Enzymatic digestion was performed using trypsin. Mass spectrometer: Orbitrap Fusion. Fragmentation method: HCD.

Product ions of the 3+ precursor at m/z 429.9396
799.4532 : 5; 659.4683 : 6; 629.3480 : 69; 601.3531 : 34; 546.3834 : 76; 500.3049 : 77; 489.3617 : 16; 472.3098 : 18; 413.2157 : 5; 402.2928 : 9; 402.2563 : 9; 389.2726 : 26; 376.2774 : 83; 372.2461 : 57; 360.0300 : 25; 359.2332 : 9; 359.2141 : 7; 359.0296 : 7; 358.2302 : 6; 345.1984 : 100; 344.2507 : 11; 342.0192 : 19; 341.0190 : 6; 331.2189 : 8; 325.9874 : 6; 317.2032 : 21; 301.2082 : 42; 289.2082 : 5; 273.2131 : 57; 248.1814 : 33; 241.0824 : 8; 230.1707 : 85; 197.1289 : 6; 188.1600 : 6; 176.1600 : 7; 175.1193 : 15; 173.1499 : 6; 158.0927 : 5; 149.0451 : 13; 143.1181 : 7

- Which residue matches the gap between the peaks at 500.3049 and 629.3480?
  For a gap of 129.0431, the match is glutamate (E), with residue mass 129.0426.

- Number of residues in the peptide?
  8 residues long.

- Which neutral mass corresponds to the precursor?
  The expression (m/z − 1.00728) × 3 evaluates to 1286.797 Da.

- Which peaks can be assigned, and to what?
  230.1707 cleaved tag, 273.2131 a1, 301.2082 b1, 344.2507 a2, 372.2461 b2, 376.2774 y1, 472.3098 a3, 489.3617 y2, 500.3049 b3, 546.3834 y3, 601.3531 a4, 629.3480 b4, 659.4683 y4, 799.4532 b6

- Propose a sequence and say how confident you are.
  [+229.1629]-AAQEIGIK[+229.1629]
Est. probability: 90%
Also possible: [+229.1629]-AAQELGIK[+229.1629] (5%)
The I/L forms fit the peaks equally well.

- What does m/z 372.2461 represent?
  The ion b2 gives the peak at m/z 372.2461; it corresponds to the first 2 residues (AA), charge 1+.

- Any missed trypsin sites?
  Count: 0.

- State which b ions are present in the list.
  b1, b2, b3, b4 and b6.